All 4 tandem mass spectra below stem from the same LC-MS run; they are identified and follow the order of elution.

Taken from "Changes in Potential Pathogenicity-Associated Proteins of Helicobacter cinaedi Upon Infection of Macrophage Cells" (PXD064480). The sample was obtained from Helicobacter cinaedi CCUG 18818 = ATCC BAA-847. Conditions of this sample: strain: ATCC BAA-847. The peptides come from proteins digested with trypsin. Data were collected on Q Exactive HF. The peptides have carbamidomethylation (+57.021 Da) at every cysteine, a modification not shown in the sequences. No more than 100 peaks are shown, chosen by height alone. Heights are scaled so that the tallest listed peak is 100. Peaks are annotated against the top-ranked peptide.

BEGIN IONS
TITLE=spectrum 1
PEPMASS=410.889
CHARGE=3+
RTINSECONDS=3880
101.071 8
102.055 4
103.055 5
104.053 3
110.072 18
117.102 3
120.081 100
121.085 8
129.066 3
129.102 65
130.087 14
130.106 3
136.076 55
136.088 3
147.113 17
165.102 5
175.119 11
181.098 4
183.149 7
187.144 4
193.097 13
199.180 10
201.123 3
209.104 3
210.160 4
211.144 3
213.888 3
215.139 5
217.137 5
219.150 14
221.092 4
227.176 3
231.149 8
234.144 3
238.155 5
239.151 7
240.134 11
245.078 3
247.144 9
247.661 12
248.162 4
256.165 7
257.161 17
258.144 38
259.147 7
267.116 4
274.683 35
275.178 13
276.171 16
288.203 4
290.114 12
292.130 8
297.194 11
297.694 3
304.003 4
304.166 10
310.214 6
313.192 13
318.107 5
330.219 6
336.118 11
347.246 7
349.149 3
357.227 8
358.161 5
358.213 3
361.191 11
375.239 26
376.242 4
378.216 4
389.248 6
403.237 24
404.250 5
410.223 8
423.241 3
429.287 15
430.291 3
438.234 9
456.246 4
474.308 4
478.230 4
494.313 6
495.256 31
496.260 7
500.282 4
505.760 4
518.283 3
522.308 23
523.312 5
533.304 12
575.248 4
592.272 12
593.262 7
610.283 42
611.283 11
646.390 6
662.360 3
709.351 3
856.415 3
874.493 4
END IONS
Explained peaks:
147.113  y1 +K
438.234  y3 +YQ
495.256  y4 +G
610.283  y5 +D
709.351  y6 +V
856.415  y7 +F
276.171  b2 +FK
375.239  b3 +V
522.308  b4 +F
129.102  y1-18
130.087  y1-17
257.161  y2-18
258.144  y2-17
478.230  y4-17
592.272  y5-18
593.262  y5-17
357.227  b3-18
358.213  b3-17
347.246  a3
494.313  a4
193.097  int(GY-28)
219.150  int(VF-28)
221.092  int(GY)
247.144  int(VF)
292.130  int(YQ)
336.118  int(DGY)
349.149  int(GYQ)
474.308  int(KVFV)
101.071  imm. Q
120.081  imm. F
136.076  imm. Y
121.085  imm. F isotope
130.106  y1-18 isotope
259.147  y2-17 isotope
376.242  b3 isotope
496.260  y4 isotope
523.312  b4 isotope
611.283  y5 isotope
Candidate: FKVFVDGYQK - 99%
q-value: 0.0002

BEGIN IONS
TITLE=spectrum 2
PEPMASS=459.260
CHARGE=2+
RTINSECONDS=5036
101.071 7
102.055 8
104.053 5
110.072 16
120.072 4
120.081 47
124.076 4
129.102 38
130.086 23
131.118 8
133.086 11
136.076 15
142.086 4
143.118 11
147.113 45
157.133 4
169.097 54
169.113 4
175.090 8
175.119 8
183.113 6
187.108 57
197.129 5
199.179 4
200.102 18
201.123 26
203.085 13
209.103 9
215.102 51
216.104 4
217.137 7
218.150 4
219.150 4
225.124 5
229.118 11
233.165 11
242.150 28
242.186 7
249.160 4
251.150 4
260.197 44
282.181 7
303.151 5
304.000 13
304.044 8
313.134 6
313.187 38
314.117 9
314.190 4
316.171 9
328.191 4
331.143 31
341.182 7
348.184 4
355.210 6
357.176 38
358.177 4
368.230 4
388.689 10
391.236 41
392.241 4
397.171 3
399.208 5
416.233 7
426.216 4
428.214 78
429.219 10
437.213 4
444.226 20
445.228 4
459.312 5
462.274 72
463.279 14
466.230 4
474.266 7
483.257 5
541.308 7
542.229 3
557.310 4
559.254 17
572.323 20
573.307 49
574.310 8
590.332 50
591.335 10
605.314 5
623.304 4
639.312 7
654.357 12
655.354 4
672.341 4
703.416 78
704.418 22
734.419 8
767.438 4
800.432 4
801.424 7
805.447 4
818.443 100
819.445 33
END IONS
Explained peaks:
147.113  y1 +K
260.197  y2 +L
391.236  y3 +M
462.274  y4 +A
590.332  y5 +Q
703.416  y6 +I
818.443  y7 +D
215.102  b2 +VD
129.102  y1-18
130.086  y1-17
242.186  y2-18
573.307  y5-17
800.432  y7-18
801.424  y7-17
187.108  a2
175.090  int(AM-28)
200.102  int(QA)
201.123  int(DI-28)
203.085  int(AM)
229.118  int(DI)
242.150  int(IQ)
313.187  int(IQA)
316.171  int(AML)
331.143  int(QAM)
357.176  int(DIQ)
428.214  int(DIQA)
444.226  int(IQAM)
101.071  imm. Q
104.053  imm. M
216.104  b2 isotope
314.190  int(IQA) isotope
358.177  int(DIQ) isotope
392.241  y3 isotope
429.219  int(DIQA) isotope
445.228  int(IQAM) isotope
463.279  y4 isotope
574.310  y5-17 isotope
591.335  y5 isotope
704.418  y6 isotope
819.445  y7 isotope
Candidate: VDIQAMLK - 99%
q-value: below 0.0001

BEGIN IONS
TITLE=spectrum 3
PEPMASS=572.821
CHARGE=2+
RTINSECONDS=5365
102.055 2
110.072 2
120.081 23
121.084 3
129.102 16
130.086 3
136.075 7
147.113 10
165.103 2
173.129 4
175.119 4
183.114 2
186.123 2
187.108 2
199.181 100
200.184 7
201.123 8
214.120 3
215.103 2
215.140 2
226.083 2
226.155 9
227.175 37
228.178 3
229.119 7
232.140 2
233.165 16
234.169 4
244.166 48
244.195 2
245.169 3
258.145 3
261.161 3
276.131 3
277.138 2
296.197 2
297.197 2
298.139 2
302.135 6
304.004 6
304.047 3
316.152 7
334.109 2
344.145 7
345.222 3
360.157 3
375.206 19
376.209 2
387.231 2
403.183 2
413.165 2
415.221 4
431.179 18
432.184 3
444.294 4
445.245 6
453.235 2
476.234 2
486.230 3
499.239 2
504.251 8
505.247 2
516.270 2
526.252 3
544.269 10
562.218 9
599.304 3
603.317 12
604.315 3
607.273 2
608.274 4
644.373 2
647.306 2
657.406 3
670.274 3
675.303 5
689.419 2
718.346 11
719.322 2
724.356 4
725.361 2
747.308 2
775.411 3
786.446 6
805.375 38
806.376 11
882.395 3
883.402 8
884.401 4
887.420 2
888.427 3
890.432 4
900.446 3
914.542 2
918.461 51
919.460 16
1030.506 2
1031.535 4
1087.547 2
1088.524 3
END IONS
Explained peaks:
147.113  y1 +K
244.166  y2 +P
375.206  y3 +M
504.251  y4 +E
603.317  y5 +V
718.346  y6 +D
805.375  y7 +S
918.461  y8 +I
1031.535  y9 +I
227.175  b2 +LI
129.102  y1-18
130.086  y1-17
226.155  y2-18
900.446  y8-18
199.181  a2
173.129  int(IS-28)
183.114  int(IS-18)
187.108  int(DV-28)
201.123  int(IS)
215.103  int(DV)
229.119  int(VE)
298.139  int(ISD-18)
302.135  int(SDV)
316.152  int(ISD)
344.145  int(DVE)
360.157  int(VEM)
415.221  int(ISDV)
431.179  int(SDVE)
102.055  imm. E
200.184  a2 isotope
228.178  b2 isotope
245.169  y2 isotope
376.209  y3 isotope
432.184  int(SDVE) isotope
604.315  y5 isotope
806.376  y7 isotope
919.460  y8 isotope
Candidate: LIISDVEMPK - 99%
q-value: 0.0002
Apparently also in the isolation window: QDTLDDLKENVVLGR, 3+, precursor 572.31. Ions: y1 175.119, y2 232.140, y3 345.222, y4 444.294, y6 657.406, y7 786.446, y8 914.542

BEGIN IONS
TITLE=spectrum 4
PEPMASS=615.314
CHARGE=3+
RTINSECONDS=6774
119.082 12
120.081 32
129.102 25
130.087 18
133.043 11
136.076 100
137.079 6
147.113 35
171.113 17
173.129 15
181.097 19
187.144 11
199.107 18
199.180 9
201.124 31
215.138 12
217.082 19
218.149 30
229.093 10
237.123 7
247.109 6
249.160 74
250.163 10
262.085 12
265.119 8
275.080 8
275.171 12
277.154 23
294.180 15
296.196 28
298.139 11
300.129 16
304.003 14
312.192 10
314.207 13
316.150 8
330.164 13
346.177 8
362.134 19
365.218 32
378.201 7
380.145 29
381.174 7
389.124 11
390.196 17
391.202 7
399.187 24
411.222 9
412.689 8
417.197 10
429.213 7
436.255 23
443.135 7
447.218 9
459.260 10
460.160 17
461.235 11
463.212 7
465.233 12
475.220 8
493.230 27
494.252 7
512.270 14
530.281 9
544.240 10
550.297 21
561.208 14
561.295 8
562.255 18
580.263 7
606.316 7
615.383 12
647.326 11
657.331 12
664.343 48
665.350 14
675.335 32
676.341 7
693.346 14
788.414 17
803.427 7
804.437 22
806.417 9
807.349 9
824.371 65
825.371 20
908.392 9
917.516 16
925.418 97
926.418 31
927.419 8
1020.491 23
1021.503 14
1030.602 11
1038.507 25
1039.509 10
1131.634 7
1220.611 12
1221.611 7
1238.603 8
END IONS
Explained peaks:
147.113  y1 +K
218.149  y2 +A
365.218  y3 +F
436.255  y4 +A
550.297  y5 +N
664.343  y6 +N
824.371  y7 +C
412.689  y7^2
925.418  y8 +T
463.212  y8^2
1038.507  y9 +L
277.154  b2 +IY
378.201  b3 +T
493.230  b4 +D
606.316  b5 +I
693.346  b6 +S
129.102  y1-18
130.087  y1-17
201.124  y2-17
807.349  y7-17
908.392  y8-17
1020.491  y9-18
1220.611  y11-18
475.220  b4-18
675.335  b6-18
788.414  b7-18
249.160  a2
465.233  a4
665.350  a6
187.144  int(LT-28)
215.138  int(LT)
217.082  int(TD)
229.093  int(NN)
237.123  int(YT-28)
247.109  int(YT-18)
262.085  int(TC)
265.119  int(YT)
275.080  int(CN)
296.196  int(ISL-18)
298.139  int(DIS-18)
300.129  int(NNA)
314.207  int(ISL)
316.150  int(DIS)
330.164  int(TDI)
362.134  int(YTD-18)
380.145  int(YTD)
389.124  int(CNN)
417.197  int(TDIS)
460.160  int(CNNA)
120.081  imm. F
133.043  imm. C(cam)
136.076  imm. Y
137.079  imm. Y isotope
250.163  a2 isotope
676.341  b6-18 isotope
825.371  y7 isotope
926.418  y8 isotope
927.419  y8 2nd isotope
1021.503  y9-18 isotope
1039.509  y9 isotope
1221.611  y11-18 isotope
Candidate: IYTDISLLTCNNAFAK - 99%
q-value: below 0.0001